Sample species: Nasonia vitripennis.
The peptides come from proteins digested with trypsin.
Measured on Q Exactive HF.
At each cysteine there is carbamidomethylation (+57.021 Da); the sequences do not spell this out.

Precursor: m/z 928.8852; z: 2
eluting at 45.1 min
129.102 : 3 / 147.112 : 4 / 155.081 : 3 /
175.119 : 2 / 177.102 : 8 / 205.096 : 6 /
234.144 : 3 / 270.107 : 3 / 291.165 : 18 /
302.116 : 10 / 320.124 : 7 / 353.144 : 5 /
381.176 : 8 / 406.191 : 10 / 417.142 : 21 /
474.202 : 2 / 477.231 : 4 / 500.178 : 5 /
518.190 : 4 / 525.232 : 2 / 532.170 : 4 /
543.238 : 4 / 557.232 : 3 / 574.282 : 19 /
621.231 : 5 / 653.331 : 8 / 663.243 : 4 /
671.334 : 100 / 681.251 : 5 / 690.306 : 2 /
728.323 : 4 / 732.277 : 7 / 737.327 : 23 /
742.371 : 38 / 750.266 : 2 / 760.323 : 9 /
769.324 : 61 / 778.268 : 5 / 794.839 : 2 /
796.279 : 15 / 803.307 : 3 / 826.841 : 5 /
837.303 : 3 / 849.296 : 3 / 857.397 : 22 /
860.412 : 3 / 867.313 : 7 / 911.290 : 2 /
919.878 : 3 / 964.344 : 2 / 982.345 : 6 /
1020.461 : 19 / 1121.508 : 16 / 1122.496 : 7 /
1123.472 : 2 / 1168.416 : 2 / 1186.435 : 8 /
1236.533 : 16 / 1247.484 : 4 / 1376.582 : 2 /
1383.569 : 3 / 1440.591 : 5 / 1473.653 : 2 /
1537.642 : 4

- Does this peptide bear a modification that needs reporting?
  Yes. On the peptide: oxidation on M6.

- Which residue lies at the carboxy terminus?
  That is lysine (K).

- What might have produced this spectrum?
  GFDPGM(+15.99)DTYDAPPADGSK
Confidence in the match: confident, 99%

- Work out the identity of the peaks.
  m/z 147.11: y1 +K
m/z 234.14: y2 +S
m/z 291.17: y3 +G
m/z 406.19: y4 +D
m/z 477.23: y5 +A
m/z 574.28: y6 +P
m/z 671.33: y7 +P
m/z 742.37: y8 +A
m/z 857.40: y9 +D
m/z 1020.46: y10 +Y
m/z 1121.51: y11 +T
m/z 1236.53: y12 +D
m/z 1383.57: y13 +M(+15.99)
m/z 1440.59: y14 +G
m/z 1537.64: y15 +P
m/z 769.32: y15 2+
m/z 826.84: y16 2+ +D
m/z 205.10: b2 +GF
m/z 320.12: b3 +D
m/z 474.20: b5 +PG
m/z 621.23: b6 +M(+15.99)
m/z 837.30: b8 +DT
m/z 1186.44: b11 +YDA
m/z 129.10: y1-H2O
m/z 1473.65: y15-CH4SO
m/z 737.33: y15-CH4SO 2+
m/z 760.32: y15-H2O 2+
m/z 794.84: y16-CH4SO 2+
m/z 302.12: b3-H2O
m/z 557.23: b6-CH4SO
m/z 1168.42: b11-H2O
m/z 177.10: a2
m/z 919.88: parent-H2O 2+
m/z 155.08: internal PG
m/z 270.11: internal DPG
m/z 381.18: internal DAPP
m/z 417.14: internal DPGM(+15.99)
m/z 518.19: internal PGM(+15.99)DT
m/z 525.23: internal PPADGS
m/z 681.25: internal PGM(+15.99)DTY

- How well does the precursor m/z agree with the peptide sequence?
  The error is -0.7 ppm relative to the theoretical m/z of 928.8858.

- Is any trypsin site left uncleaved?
  Count: 0.

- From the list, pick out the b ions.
  b2, b3, b5, b6, b8 and b11.